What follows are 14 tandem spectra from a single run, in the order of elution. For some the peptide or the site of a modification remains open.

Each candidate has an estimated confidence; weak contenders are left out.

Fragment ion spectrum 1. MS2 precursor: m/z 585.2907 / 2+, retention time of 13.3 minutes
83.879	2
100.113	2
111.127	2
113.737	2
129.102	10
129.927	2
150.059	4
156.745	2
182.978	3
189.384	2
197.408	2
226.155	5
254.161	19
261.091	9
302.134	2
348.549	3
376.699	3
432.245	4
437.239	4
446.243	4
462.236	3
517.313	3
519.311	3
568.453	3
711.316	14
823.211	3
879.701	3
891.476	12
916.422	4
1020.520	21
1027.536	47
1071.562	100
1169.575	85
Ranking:
1. RPHKATAEEM (90%)
Explained intensity: 43%
Bonds covered: 4 of 9
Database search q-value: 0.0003
From protein: Histone deacetylase 2 (HDAC2, Q92769)
Location: 56-65
Measured neutral mass: 1168.567 Da
Fragment annotation:
  150.059 y1
  254.161 b2
  261.091 y2-H2O
  302.134 internal TAE
  437.239 b8-H2O^2
  446.243 b8^2
  519.311 b4
  891.476 b8
  916.422 y8
  1020.520 b9
  1169.575 p

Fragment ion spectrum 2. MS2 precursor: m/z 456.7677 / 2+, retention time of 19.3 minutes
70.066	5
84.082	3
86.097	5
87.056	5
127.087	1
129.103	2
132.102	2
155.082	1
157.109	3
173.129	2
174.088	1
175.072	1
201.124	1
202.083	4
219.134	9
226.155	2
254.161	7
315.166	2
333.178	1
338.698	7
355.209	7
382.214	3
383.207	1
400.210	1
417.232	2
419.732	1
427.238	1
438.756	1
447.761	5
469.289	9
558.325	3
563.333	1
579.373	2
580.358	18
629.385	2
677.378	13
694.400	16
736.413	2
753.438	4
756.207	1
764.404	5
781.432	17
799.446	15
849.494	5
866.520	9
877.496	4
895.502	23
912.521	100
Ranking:
1. RPTPKNSL (99%)
Explained intensity: 71%
Bonds covered: 5 of 7
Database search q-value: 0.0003
From protein: NADH dehydrogenase [ubiquinone] 1 beta subcomplex subunit 4 (NDUFB4, O95168)
Location: 81-88
Measured neutral mass: 911.521 Da
Fragment annotation:
  70.066 immonium P
  84.082 immonium K-NH3
  86.097 immonium L/I
  87.056 immonium N
  132.102 y1
  201.124 y2-H2O
  219.134 y2
  254.161 b2
  315.166 y3-H2O
  333.178 y3
  338.698 b6-H2O^2
  355.209 b3
  382.214 b7-H2O^2
  447.761 p-H2O^2
  558.325 y5
  563.333 b5-NH3
  580.358 b5
  677.378 b6-NH3
  694.400 b6
  753.438 a7
  764.404 b7-NH3
  781.432 b7
  912.521 p

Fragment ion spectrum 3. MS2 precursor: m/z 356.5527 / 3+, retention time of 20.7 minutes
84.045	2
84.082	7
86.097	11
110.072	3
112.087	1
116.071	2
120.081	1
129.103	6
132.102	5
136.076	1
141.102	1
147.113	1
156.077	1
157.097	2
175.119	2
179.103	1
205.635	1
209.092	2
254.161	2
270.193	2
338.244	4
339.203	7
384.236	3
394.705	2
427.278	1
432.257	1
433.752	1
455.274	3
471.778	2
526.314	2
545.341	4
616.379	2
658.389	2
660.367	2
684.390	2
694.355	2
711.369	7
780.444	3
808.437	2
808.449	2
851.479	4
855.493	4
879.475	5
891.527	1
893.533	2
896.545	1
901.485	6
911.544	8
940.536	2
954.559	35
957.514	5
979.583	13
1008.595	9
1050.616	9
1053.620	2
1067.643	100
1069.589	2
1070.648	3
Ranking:
1. RPRPSSVLR (90%)
Explained intensity: 42%
Bonds covered: 5 of 8
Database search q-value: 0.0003
From protein: Protein DEPP1 (DEPP1, Q9NTK1)
Location: 192-200
Measured neutral mass: 1066.636 Da
Fragment annotation:
  86.097 immonium L/I
  112.087 immonium R-NH3
  175.119 y1
  205.635 b3^2
  254.161 b2
  270.193 y2-H2O
  658.389 y6
  780.444 b7
  893.533 b8
  911.544 y8
  1067.643 p

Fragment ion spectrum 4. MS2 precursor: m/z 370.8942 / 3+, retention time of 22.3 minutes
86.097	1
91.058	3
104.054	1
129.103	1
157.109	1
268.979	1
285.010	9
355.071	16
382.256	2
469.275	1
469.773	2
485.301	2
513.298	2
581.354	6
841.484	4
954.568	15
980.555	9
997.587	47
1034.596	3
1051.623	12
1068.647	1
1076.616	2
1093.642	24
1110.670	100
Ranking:
1. RPKMPGRRL (90%)
Explained intensity: 49%
Bonds covered: 3 of 8
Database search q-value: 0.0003
From protein: CD2-associated protein (CD2AP, Q9Y5K6)
Location: 493-501
Measured neutral mass: 1109.661 Da
Fragment annotation:
  86.097 immonium L/I
  104.054 immonium M
  382.256 b3
  469.275 y8-NH3^2
  485.301 a4
  513.298 b4
  581.354 y5-NH3
  954.568 y8
  1110.670 p

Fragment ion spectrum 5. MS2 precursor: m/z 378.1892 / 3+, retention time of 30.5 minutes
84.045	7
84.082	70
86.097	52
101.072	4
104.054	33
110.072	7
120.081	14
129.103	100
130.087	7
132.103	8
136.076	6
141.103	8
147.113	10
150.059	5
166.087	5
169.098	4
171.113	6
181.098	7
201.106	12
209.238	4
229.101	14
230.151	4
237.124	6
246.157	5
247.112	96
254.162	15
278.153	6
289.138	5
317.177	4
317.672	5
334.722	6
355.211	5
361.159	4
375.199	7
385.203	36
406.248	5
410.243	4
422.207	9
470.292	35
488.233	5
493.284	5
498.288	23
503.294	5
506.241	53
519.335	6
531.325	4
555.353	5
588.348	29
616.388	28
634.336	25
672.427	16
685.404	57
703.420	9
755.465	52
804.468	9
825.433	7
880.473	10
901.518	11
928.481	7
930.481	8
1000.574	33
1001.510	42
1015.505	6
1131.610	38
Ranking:
1. MPRHRFMSA (90%)
Explained intensity: 15%
Bonds covered: 4 of 8
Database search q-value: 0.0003
From protein: Splicing factor 3A subunit 2 (SF3A2, Q15428)
Location: 146-154
Measured neutral mass: 1131.546 Da
Fragment annotation:
  104.054 immonium M
  110.072 immonium H
  120.081 immonium F
  201.106 a2
  229.101 b2
  385.203 b3
  825.433 b6
  1001.510 y8
Probably mixed in: KTPTSPLKMK (3+, m/z 377.56): y1 147.113, b2 230.151, y2 278.153, y3 406.248, y4 519.335, y5 616.388, y6 703.420, y7 804.468, y8 901.518

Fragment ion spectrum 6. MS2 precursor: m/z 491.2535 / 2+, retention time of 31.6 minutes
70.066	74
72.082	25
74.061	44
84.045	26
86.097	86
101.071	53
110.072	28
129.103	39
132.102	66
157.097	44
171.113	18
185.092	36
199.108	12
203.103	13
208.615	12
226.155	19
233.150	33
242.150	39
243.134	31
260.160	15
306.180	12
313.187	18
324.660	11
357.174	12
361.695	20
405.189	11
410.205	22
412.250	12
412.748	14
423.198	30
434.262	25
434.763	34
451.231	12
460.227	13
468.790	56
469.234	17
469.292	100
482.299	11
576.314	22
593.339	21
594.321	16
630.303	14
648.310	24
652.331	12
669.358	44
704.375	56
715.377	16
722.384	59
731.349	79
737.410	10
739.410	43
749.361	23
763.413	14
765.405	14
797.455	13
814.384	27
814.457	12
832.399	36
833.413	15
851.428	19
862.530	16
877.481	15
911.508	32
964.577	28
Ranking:
1. TPSHPQTTL (99%)
Explained intensity: 37%
Bonds covered: 5 of 8
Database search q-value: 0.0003
From protein: Mucin-6 (MUC6, Q6W4X9)
Measured neutral mass: 980.492 Da
Fragment annotation:
  70.066 immonium P
  74.061 a1
  84.045 immonium Q-NH3
  86.097 immonium L/I
  101.071 immonium Q
  110.072 immonium H
  132.102 y1
  171.113 a2
  199.108 b2
  233.150 y2
  324.660 b6^2
  405.189 b4-H2O
  423.198 b4
  630.303 b6-H2O
  648.310 b6
  731.349 b7-H2O
  749.361 b7
  832.399 b8-H2O

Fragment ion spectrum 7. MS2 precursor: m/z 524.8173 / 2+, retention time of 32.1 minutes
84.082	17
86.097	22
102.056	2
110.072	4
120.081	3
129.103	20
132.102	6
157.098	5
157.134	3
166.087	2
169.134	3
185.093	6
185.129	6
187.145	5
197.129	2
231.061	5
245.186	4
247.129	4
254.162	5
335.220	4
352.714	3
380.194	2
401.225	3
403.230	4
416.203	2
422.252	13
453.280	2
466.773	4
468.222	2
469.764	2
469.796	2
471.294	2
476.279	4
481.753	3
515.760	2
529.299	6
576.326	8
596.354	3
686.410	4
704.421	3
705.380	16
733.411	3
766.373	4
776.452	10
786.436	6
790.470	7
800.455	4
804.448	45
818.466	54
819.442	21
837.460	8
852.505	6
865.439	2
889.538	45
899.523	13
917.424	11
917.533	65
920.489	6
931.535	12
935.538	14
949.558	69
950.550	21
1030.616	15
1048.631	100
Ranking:
1. VPKRDHALL (99%)
Explained intensity: 59%
Bonds covered: 6 of 8
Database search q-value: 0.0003
From protein: Alpha-actinin-4 (ACTN4, O43707)
Location: 630-638
Measured neutral mass: 1047.620 Da
Fragment annotation:
  84.082 immonium K-NH3
  86.097 immonium L/I
  110.072 immonium H
  132.102 y1
  169.134 a2
  197.129 b2
  245.186 y2
  453.280 y4
  466.773 y8-NH3^2
  596.354 b5
  705.380 internal PKRDHA
  733.411 b6
  776.452 a7
  786.436 b7-H2O
  804.448 b7
  852.505 y7
  889.538 a8
  899.523 b8-H2O
  917.533 b8
  949.558 y8
  1048.631 p

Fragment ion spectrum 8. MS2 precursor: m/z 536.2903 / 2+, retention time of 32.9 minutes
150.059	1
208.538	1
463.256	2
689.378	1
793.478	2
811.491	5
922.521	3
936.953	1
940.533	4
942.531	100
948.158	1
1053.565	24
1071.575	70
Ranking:
1. EPRNVRAVM (90%)
Explained intensity: 82%
Bonds covered: 3 of 8
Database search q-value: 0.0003
From protein: Vacuolar protein sorting-associated protein 51 homolog (VPS51, Q9UID3)
Location: 605-613
Measured neutral mass: 1070.566 Da
Fragment annotation:
  150.059 y1
  463.256 y8-NH3^2
  689.378 y6
  922.521 b8
  942.531 y8
  1071.575 p

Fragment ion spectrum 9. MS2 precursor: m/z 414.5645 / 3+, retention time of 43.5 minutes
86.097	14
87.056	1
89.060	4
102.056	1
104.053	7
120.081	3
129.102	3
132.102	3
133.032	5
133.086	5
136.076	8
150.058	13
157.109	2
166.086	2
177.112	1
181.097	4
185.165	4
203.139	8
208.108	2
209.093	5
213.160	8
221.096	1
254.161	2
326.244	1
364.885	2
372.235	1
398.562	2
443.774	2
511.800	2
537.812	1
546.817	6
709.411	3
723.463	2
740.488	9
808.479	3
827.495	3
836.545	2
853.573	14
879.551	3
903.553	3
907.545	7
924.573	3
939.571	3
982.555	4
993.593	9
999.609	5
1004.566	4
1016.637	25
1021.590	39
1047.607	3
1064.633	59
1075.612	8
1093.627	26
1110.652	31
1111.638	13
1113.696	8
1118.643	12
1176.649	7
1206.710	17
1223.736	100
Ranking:
1. RPIEGRVVNAM (99%)
Explained intensity: 22%
Bonds covered: 6 of 10
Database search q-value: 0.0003
From protein: LIM and senescent cell antigen-like-containing domain protein 1 (LIMS1, P48059)
Location: 198-208
Measured neutral mass: 1240.672 Da
Fragment annotation:
  86.097 immonium L/I
  87.056 immonium N
  102.056 immonium E
  104.053 immonium M
  150.058 y1
  221.096 y2
  254.161 b2
  537.812 b10-H2O^2
  546.817 b10^2
  709.411 b6
  808.479 b7
  879.551 a8
  907.545 b8
  993.593 a9
  1004.566 b9-NH3
  1021.590 b9
  1075.612 b10-NH3

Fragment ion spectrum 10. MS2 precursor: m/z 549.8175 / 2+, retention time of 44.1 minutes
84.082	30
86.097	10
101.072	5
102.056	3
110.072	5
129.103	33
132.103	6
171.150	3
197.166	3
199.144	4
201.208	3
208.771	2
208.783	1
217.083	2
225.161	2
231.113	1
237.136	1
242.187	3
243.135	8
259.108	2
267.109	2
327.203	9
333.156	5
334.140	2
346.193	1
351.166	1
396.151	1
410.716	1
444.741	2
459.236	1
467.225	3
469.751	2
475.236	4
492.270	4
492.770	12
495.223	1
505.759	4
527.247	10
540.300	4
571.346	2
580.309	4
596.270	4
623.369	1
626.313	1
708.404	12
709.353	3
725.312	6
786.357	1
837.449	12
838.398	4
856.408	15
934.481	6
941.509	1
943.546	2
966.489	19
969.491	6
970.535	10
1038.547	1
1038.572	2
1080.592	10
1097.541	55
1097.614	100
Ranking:
1. KPFKHLSEL (50%)
2. KVKYLREY (5%)
More than one peptide fits the precursor and some of the fragments.
Measured neutral mass: 1097.620 Da
Fragment annotation for the leading candidate:
  84.082 immonium K-NH3
  86.097 immonium L/I
  102.056 immonium E
  110.072 immonium H
  132.103 y1
  243.135 y2-H2O
  580.309 y5-H2O
  708.404 y6-H2O
  970.535 y8
Probably mixed in: KLTEVHEEL (2+, m/z 549.29): b2 242.187, y4 527.247, b5 571.346, y5 626.313, b7 837.449, y7 856.408, b8 966.489, y8 969.491

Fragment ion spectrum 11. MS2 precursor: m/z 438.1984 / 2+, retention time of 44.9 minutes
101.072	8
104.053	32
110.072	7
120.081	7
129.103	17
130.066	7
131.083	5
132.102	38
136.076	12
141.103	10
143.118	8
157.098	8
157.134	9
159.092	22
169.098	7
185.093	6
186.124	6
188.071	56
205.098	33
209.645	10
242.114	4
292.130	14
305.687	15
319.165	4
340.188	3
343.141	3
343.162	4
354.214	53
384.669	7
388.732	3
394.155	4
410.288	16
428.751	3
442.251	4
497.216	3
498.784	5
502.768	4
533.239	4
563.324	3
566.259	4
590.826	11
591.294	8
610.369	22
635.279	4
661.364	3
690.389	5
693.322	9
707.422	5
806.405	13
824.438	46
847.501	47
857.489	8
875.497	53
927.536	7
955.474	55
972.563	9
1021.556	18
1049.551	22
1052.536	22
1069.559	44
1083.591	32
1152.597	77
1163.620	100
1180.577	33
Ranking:
1. APSSPGSSW (90%)
Explained intensity: 9%
Bonds covered: 4 of 8
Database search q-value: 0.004
From protein: Akirin-1 (AKIRIN1, Q9H9L7)
Location: 116-124
Measured neutral mass: 874.382 Da
Fragment annotation:
  141.103 a2
  159.092 immonium W
  169.098 b2
  205.098 y1
  292.130 y2
  343.162 b4
  533.239 y5
  566.259 b7-H2O

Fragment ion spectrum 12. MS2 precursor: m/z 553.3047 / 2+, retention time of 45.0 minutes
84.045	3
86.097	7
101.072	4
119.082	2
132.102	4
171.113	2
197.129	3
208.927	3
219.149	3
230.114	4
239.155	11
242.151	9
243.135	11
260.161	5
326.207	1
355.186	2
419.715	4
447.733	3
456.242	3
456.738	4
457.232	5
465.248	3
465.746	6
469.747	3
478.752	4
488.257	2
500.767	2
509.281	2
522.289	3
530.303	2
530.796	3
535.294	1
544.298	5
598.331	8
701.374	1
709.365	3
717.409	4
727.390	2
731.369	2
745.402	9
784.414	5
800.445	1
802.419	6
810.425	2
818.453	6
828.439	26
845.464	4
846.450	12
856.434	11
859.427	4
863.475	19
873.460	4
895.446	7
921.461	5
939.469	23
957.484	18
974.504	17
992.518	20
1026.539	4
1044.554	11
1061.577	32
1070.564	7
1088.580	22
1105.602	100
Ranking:
1. TPRKDFTQL (99%)
Explained intensity: 49%
Bonds covered: 4 of 8
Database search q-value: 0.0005
From protein: Mitogen-activated protein kinase 13 (MAPK13, O15264)
Location: 265-273
Measured neutral mass: 1104.595 Da
Fragment annotation:
  84.045 immonium Q-NH3
  86.097 immonium L/I
  101.072 immonium Q
  132.102 y1
  171.113 a2
  242.151 y2-H2O
  243.135 y2-NH3
  260.161 y2
  478.752 b8-H2O^2
  544.298 p-H2O^2
  598.331 b5
  717.409 a6
  727.390 b6-H2O
  745.402 b6
  818.453 a7
  828.439 b7-H2O
  846.450 b7
  957.484 b8-NH3
  974.504 b8
  1105.602 p

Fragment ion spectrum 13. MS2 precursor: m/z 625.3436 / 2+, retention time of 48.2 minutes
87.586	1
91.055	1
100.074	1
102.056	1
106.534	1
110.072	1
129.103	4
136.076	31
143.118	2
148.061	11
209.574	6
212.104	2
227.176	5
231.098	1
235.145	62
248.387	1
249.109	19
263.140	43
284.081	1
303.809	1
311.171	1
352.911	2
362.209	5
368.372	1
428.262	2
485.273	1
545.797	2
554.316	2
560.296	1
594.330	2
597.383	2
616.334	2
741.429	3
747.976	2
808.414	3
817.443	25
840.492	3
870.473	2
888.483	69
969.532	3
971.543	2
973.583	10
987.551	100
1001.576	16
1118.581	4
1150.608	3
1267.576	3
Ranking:
1. VYVATRPTITE (99%)
Explained intensity: 72%
Bonds covered: 7 of 10
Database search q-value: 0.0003
From protein: Single-pass membrane and coiled-coil domain-containing protein 4 (SMCO4, Q9NRQ5)
Location: 49-59
Measured neutral mass: 1248.673 Da
Fragment annotation:
  102.056 immonium E
  136.076 immonium Y
  148.061 y1
  231.098 y2-H2O
  235.145 a2
  249.109 y2
  263.140 b2
  362.209 b3
  428.262 internal VATR
  485.273 y9-H2O^2
  560.296 y5
  616.334 p-H2O^2
  817.443 y7
  969.532 y9-H2O
  973.583 a9
  987.551 y9
  1001.576 b9
  1150.608 y10

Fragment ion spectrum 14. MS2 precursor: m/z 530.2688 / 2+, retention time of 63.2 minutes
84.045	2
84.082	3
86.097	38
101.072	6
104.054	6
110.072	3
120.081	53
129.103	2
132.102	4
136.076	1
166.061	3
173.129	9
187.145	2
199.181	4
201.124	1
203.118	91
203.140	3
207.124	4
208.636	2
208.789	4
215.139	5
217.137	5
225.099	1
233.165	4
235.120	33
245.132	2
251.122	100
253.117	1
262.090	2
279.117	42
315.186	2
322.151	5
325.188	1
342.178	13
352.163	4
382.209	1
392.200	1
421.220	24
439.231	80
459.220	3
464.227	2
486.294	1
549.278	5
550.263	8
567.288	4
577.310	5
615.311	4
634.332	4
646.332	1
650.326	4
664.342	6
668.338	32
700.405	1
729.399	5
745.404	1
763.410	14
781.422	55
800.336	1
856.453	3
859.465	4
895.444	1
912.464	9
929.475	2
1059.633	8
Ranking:
1. FMLTQPHSV (99%)
Explained intensity: 75%
Bonds covered: 6 of 8
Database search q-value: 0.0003
From protein: Immunoglobulin lambda variable 6-57 (IGLV6-57, P01721)
Location: 21-29
Measured neutral mass: 1058.523 Da
Fragment annotation:
  84.045 immonium Q-NH3
  86.097 immonium L/I
  101.072 immonium Q
  104.054 immonium M
  110.072 immonium H
  120.081 immonium F
  187.145 internal LT-CO
  207.124 internal PH-CO
  215.139 internal LT
  217.137 internal ML-CO
  225.099 internal HS
  235.120 internal PH
  245.132 internal ML
  251.122 a2
  279.117 b2
  322.151 internal PHS
  342.178 y3
  382.209 y7-H2O^2
  392.200 b3
  421.220 y4-H2O
  439.231 y4
  464.227 internal TQPH
  549.278 y5-H2O
  550.263 y5-NH3
  567.288 y5
  650.326 y6-H2O
  668.338 y6
  763.410 y7-H2O
  781.422 y7
  895.444 y8-NH3
  912.464 y8

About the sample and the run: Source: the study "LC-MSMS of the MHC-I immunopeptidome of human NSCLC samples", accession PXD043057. Organism: Homo sapiens. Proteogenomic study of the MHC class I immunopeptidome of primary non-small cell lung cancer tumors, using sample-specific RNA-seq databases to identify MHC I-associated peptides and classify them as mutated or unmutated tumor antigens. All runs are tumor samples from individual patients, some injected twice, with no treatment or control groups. Experimental condition: material: lung tumor tissue; clinical group: non-small cell lung carcinoma; extract: MHC class I immunoprecipitation (W6/32), eluted peptides. No protease digestion was performed before the peptides were measured. Which instrument? orbitrap.